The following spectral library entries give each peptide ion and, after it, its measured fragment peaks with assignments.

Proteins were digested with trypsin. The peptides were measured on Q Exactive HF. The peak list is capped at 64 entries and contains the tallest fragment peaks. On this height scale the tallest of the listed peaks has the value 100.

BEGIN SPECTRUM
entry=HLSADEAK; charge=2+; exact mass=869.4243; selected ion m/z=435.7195
peak_mz,I(rel),Annotation
102.055,3,imm E
103.378,3,
110.072,100,imm H
115.318,3,
129.103,51,y(1)-H2O
130.086,27,y(1)-NH3
138.066,6,
147.113,34,y(1)
169.061,4,
178.134,12,
180.647,3,
187.072,4,internal-AD
206.129,4,
214.257,19,
218.150,39,y(2)
223.155,80,a(2)
245.077,5,internal-DE
251.150,69,b(2)
274.104,6,internal-SAD
290.161,3,
316.114,6,internal-ADE
329.182,15,y(3)-H2O
338.183,4,b(3)
344.218,3,
347.193,12,y(3)
371.240,11,
403.146,5,internal-SADE
413.752,3,
426.740,23,
462.222,4,y(4)
524.249,21,b(5)
585.346,11,
620.289,45,y(6)
635.279,4,b(6)-H2O
653.289,16,b(6)
733.373,28,y(7)
END SPECTRUM
Match probability: 0.99

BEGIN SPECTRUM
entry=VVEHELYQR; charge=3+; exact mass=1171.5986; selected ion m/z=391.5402
peak_mz,I(rel),Annotation
101.071,8,imm Q
110.071,27,imm H
112.087,15,imm R-NH3
120.081,64,
129.102,31,
130.086,13,
136.075,19,imm Y
143.118,13,
147.112,23,
149.023,95,
158.092,13,y(1)-NH3
167.033,20,
171.112,30,
171.149,23,a(2)
175.119,74,y(1)
183.149,19,
187.143,70,
197.127,8,
199.107,15,
200.138,7,
201.122,12,
205.096,15,
211.143,11,
215.138,16,
218.149,8,
219.148,12,
221.103,12,
222.123,45,
228.133,8,
236.628,10,
246.155,35,
249.097,23,
262.150,29,
267.108,22,
270.098,18,
272.170,8,
273.158,8,
303.176,13,y(2)
335.805,11,
341.695,9,
350.132,8,
353.815,10,
362.820,10,
363.799,7,
366.072,9,
366.175,9,internal-VEH
373.181,20,
378.141,14,
381.211,10,
423.215,53,y(6)²⁺
426.103,8,
466.239,28,y(3)
472.250,100,
478.731,21,y(7)-H2O²⁺
488.236,7,
535.227,22,
537.269,15,y(8)²⁺
567.276,41,
579.323,35,y(4)
585.334,19,
682.293,8,
682.381,7,
708.364,54,y(5)
845.423,18,y(6)
END SPECTRUM
Match probability: 0.99

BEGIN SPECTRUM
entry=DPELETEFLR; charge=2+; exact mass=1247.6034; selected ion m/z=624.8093
peak_mz,I(rel),Annotation
102.055,24,imm E
110.071,4,
112.087,3,imm R-NH3
120.081,46,imm F
129.102,17,
136.075,22,
143.081,4,
143.118,4,
147.113,7,
157.133,7,
158.092,5,y(1)-NH3
167.081,7,
169.133,5,
173.128,13,
175.087,6,
175.119,43,y(1)
176.809,3,
185.092,62,a(2)
185.128,4,
187.107,7,
187.144,14,
189.777,4,
195.076,8,b(2)-H2O
196.060,5,
197.128,7,
199.107,7,internal-PE-CO
199.144,4,
199.180,5,
201.123,15,
207.113,6,
211.144,4,
213.087,54,b(2)
215.138,8,internal-EL-CO
227.102,28,internal-PE
239.094,5,
243.133,6,internal-EL
271.175,5,y(2)-NH3
274.187,4,
281.736,4,
288.203,15,y(2)
303.310,9,
307.092,4,
314.133,7,a(3)
324.118,17,b(3)-H2O
342.129,96,b(3)
435.271,7,y(3)
455.212,6,b(4)
517.305,5,
558.288,4,y(9)-H2O²⁺
558.793,4,y(9)-H2O²⁺ 13C
564.312,13,y(4)
567.294,6,y(9)²⁺
584.253,5,b(5)
607.294,5,
665.361,67,y(5)
776.397,10,y(6)-H2O
794.401,100,y(6)
834.401,5,
907.485,91,y(7)
933.465,6,
1018.516,15,y(8)-H2O
1036.527,49,y(8)
END SPECTRUM
Match probability: 0.99

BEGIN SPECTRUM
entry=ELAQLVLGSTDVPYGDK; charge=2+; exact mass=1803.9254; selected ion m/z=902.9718
peak_mz,I(rel),Annotation
101.071,5,imm Q
120.081,20,
129.102,11,y(1)-H2O
136.075,38,imm Y
147.113,8,y(1)
166.086,5,
171.112,3,internal-LG
175.119,10,
185.164,11,internal-LV-CO
197.128,5,internal-VP
200.102,18,internal-AQ
200.138,3,
201.123,5,
213.159,4,internal-LV
214.100,22,
215.139,16,a(2)
219.079,6,
237.123,3,
242.149,4,internal-QL
243.133,16,b(2)
244.166,4,
268.164,4,
296.160,10,b(3)-H2O
303.335,8,
310.150,6,
311.105,4,
313.186,24,internal-LAQ
319.161,6,y(3)
341.181,3,
361.134,4,internal-GSTD
424.218,12,b(4)-H2O
433.171,12,internal-PYGD
442.229,13,b(4)
455.285,4,
482.224,5,y(4)
496.275,6,
537.302,15,b(5)-H2O
555.311,11,b(5)
561.263,4,y(5)-H2O
579.276,100,y(5)
609.812,3,
610.313,4,
654.382,11,b(6)
678.343,15,y(6)
711.807,4,
738.374,10,
814.435,10,
894.420,4,y(8)
981.442,10,y(9)
1038.472,41,y(10)
1144.522,5,
1151.555,28,y(11)
1241.543,5,
1250.625,19,y(12)
1258.565,11,
1364.704,9,
END SPECTRUM
Match probability: 0.99

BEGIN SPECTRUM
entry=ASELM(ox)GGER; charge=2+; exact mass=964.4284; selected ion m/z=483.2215
peak_mz,I(rel),Annotation
102.055,37,imm E
113.071,7,
129.102,33,
130.086,13,
131.081,26,a(2)
136.076,4,
141.066,35,b(2)-H2O
147.112,23,
157.097,9,
158.092,5,y(1)-NH3
159.076,44,b(2)
175.119,33,y(1)
176.790,4,
180.102,24,
185.092,6,
187.071,9,internal-GE
189.087,8,internal-SE-CO
199.071,20,internal-SE-H2O
215.139,9,
215.874,17,
217.082,25,internal-SE
230.128,5,
242.113,5,
251.123,15,y(5)-CH4SO²⁺
270.108,53,b(3)-H2O
283.123,9,y(5)²⁺
288.118,19,b(3)
307.664,5,y(6)-CH4SO²⁺
330.166,5,internal-SEL
339.665,27,y(6)²⁺
343.233,7,
361.181,5,y(3)
363.182,18,
372.156,4,
406.228,6,
414.270,5,
418.203,100,y(4)
443.734,5,
447.705,5,y(8)²⁺
450.722,8,
451.731,8,
474.218,14,precursor-H2O²⁺
501.239,62,y(5)-CH4SO
565.238,79,y(5)
577.292,5,
614.323,50,y(6)-CH4SO
631.344,6,
678.322,40,y(6)
689.323,15,
692.319,8,
694.316,8,
724.651,5,
725.354,6,
743.366,30,y(7)-CH4SO
781.350,8,
807.363,25,y(7)
830.397,14,y(8)-CH4SO
894.396,7,y(8)
END SPECTRUM
Match probability: 0.99